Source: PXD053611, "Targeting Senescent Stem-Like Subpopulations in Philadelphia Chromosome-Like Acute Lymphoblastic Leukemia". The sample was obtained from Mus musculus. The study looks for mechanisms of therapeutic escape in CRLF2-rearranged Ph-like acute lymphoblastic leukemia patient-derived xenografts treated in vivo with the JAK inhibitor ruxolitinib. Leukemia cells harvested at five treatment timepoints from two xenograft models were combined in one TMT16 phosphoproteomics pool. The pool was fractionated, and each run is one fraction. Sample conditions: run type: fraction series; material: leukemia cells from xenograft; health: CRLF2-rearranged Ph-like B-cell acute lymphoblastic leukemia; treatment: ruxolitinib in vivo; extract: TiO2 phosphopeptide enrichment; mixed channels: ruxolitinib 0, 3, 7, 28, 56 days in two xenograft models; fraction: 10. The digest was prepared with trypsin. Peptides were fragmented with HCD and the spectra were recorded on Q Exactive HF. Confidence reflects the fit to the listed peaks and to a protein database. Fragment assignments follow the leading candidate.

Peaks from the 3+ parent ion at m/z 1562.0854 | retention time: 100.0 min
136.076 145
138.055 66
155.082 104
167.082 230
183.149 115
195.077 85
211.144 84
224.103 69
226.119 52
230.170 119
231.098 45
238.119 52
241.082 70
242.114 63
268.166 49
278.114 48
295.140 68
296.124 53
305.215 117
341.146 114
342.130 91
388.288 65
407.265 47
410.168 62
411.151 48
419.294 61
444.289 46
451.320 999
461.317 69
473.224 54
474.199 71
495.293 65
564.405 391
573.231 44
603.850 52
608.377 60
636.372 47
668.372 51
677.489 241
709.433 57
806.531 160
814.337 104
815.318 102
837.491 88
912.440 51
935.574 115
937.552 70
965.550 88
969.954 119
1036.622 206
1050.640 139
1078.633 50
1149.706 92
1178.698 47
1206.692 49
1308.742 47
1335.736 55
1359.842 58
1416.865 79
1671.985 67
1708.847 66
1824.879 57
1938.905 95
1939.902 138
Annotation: 451.320 = y1, 564.405 = y2, 677.489 = y3, 806.531 = y4, 935.574 = y5, 1036.622 = y6, 1149.706 = y7, 1359.842 = y9, 1416.865 = y10, 1671.985 = y13, 461.317 = b1, 709.433 = b3, 837.491 = b4, 965.550 = b5, 1078.633 = b6, 1206.692 = b7, 603.850 = b7^2+, 1335.736 = b8, 668.372 = b8^2+, 1708.847 = b11, 912.440 = b12^2+, 1938.905 = b13, 969.954 = b13^2+, 937.552 = a5, 1050.640 = a6, 1178.698 = a7, 155.082 = int. PG, 183.149 = int. PL-CO, 211.144 = int. PL, 224.103 = int. PGS-H2O, 226.119 = int. PQ, 231.098 = int. TE, 242.114 = int. PGS, 268.166 = int. GPL, 341.146 = int. PQD, 473.224 = int. LTEE, 136.076 = Y immonium, 305.215 = intact tag, 1939.902 = b13 M+1
Top candidate: [+304.2071]-RTFQQIQEEEDDDYPGSYS[+79.9663]PQDPSAGPLLTEELIK[+304.2071] (tentative, 60%) / [+304.2071]-RTFQQIQEEEDDDYPGS[+79.9663]YSPQDPSAGPLLTEELIK[+304.2071] (doubtful, 15%) / [+304.2071]-RTFQQIQEEEDDDYPGSY[+79.9663]SPQDPSAGPLLTEELIK[+304.2071] (doubtful, 10%) / [+304.2071]-RTFQQIQEEEDDDY[+79.9663]PGSYSPQDPSAGPLLTEELIK[+304.2071] (doubtful, 5%)
Source protein: Regulation of nuclear pre-mRNA domain-containing protein 1B (Rprd1b, Q9CSU0) | Taxon: Mus musculus | Observed mass: 4683.234 Da